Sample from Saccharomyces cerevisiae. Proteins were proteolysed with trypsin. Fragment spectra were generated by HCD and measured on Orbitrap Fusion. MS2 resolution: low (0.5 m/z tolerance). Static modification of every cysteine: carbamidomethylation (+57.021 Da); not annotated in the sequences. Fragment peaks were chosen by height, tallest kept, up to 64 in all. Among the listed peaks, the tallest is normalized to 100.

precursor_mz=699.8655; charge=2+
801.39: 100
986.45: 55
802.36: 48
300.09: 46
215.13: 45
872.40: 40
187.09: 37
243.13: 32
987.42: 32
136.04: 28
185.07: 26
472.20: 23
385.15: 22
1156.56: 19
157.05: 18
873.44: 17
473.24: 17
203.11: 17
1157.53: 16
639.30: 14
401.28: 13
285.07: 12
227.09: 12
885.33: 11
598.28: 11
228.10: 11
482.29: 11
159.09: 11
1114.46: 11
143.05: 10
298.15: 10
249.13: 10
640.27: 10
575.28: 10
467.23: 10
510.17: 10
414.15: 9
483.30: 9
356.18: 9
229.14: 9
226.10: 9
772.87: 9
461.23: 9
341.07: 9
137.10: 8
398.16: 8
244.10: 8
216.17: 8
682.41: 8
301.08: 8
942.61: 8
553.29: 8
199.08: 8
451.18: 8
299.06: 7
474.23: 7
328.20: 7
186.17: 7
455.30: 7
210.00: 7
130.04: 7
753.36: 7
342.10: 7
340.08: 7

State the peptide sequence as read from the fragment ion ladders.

A neutral mass of 1397.716 Da follows from the precursor at m/z 699.8655 with charge 2+.

y ladder, read from the C-terminal end, beginning with water plus a proton (19.018):
y ion 185.07: +166.05 = a gap (residues unknown)
y ion 298.15: +113.08 = L/I
y ion 461.23: +163.08 = Y
y ion 575.28: +114.05 = N
y ion 801.39: +226.11 = a gap that could be E + P, or L/I + L/I
y ion 872.40: +71.01 = A
y ion 986.45: +114.05 = N
y ion 1156.56: +170.11 = a gap that could be A + V, or G + L/I
From the end of the y ladder to the whole peptide (MH+): 242.16 = a gap that could be E + L/I, or K/Q + N

From a start of one proton (1.007), the b ions read from the N-terminal end:
b2 243.13: +242.12 = a gap that could be E + L/I, or K/Q + N
b3 300.09: +56.96 = G
b ion 598.28: +298.19 = a gap (residues unknown)

From b 300.09, y 986.45 and the neutral mass: 113.19 = L/I

Putting the steps together: (242.12 Da)GLNA(226.11 Da)NYL(166.05 Da). This is not a full sequence. Any L could be I.

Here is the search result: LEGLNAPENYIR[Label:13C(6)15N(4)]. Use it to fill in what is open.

LE weighs 242.127, for the gap of 242.12.
PE weighs 226.095, for the gap of 226.11.
R[Label:13C(6)15N(4)] weighs 166.109, for the gap of 166.05.
Peptide mass: 1397.718 Da (calculated).

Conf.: near certain
Fragment ions:
y1	185.07
y2	298.15
y3	461.23
y4	575.28
y6	801.39
y6(2+)	401.28
y7	872.40
y8	986.45
y10	1156.56
b2	243.13
b3	300.09
b6	598.28
b2-NH3	226.10
b5-NH3	510.17
a2	215.13
a4	385.15
imm(Y)	136.04
y6 M+1	802.36
y7 M+1	873.44
y8 M+1	987.42
y10 M+1	1157.53